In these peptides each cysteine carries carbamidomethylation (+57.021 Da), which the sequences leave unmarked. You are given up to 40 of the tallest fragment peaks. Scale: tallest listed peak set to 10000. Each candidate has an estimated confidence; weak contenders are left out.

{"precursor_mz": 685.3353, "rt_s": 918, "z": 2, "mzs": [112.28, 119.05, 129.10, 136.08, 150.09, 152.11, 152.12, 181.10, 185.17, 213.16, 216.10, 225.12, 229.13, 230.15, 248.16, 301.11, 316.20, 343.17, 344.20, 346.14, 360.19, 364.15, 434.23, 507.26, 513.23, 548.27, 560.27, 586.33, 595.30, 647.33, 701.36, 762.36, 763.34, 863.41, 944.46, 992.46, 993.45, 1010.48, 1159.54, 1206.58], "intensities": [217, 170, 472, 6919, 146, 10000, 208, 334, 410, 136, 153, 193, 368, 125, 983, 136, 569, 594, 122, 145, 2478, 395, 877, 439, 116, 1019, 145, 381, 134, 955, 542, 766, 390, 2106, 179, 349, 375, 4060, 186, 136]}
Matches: {"YK[Crotonyl]FTDVNGETK": "99%"}
Modified residues: crotonylation on K2 | Formula: C62H92N14O21 | Monoisotopic mass: 1368.6561 Da | Precursor error: -0.1 ppm | Backbone bonds with an ion: 9 of 10 | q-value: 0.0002 | From protein: DNA-binding protein StpA (stpA, P0ACG2) | Protein positions: 97-107 | Taxon: Escherichia coli | Order not fixed by the main ion series: T10-K11
Assignments:
mz,ion
129.10,y1-H2O
136.08,Imm-Y
230.15,y2-H2O
248.16,y2
301.11,internal-NGE
316.20,internal-K[Crotonyl]F-CO
343.17,b2-NH3
344.20,internal-K[Crotonyl]F
346.14,internal-FTD-H2O
360.19,b2
364.15,internal-FTD
434.23,y4
507.26,b3
548.27,y5
647.33,y6
762.36,y7
863.41,y8
992.46,y9-H2O
993.45,b8
1010.48,y9
1206.58,y10

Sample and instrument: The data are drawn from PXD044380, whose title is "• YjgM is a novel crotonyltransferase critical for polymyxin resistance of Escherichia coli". Material from Escherichia coli was analysed. The digest was prepared with trypsin. Fragment spectra were generated by HCD and measured on Q Exactive.